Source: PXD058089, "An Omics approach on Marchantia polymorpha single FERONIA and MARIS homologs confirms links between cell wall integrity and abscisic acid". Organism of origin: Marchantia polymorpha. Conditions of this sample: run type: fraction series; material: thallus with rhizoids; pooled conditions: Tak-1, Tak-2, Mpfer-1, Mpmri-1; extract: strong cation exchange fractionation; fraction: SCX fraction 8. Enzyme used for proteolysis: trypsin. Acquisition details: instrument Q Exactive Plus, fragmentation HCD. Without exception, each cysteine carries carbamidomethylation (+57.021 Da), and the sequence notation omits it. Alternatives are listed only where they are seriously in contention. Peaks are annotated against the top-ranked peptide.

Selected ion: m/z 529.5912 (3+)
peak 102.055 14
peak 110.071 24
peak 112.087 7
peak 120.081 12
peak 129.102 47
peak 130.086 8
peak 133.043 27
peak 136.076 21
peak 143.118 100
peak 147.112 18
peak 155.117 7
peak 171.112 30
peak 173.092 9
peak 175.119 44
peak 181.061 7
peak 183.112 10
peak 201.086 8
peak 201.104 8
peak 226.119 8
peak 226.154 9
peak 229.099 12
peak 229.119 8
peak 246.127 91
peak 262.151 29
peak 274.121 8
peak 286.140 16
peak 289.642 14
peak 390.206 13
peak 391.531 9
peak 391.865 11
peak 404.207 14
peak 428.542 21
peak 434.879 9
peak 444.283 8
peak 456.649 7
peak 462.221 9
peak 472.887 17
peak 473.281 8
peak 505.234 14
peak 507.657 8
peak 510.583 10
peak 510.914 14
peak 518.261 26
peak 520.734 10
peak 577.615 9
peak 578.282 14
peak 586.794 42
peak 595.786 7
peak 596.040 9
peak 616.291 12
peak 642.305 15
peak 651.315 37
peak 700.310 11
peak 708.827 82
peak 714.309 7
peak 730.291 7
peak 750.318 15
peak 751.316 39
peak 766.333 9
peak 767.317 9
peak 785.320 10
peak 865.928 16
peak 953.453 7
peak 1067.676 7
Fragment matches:
* 175.119 = y1
* 262.151 = y2
* 651.315 = y5
* 404.207 = y6^2
* 518.261 = y8^2
* 586.794 = y9^2
* 708.827 = y11^2
* 472.887 = y11^3
* 510.583 = y12^3
* 171.112 = b2
* 286.140 = b3
* 578.282 = y9-17^2
* 642.305 = y10-18^2
* 700.310 = y11-17^2
* 143.118 = a2
* 229.119 = int. LD
* 102.055 = imm. E
* 110.071 = imm. H
* 112.087 = imm. R-17
* 136.076 = imm. Y
* 510.914 = y12^3 isotope
Possible sequences:
1) GLDEHIDRYPESR, high, 99%
Modified residues: none
Formula: C67H103N21O24
Theoretical neutral mass: 1585.7485 Da
Explained intensity: 49%
Observed mass: 1585.752 Da
Order taken from the database: I6-D7, Y9-E11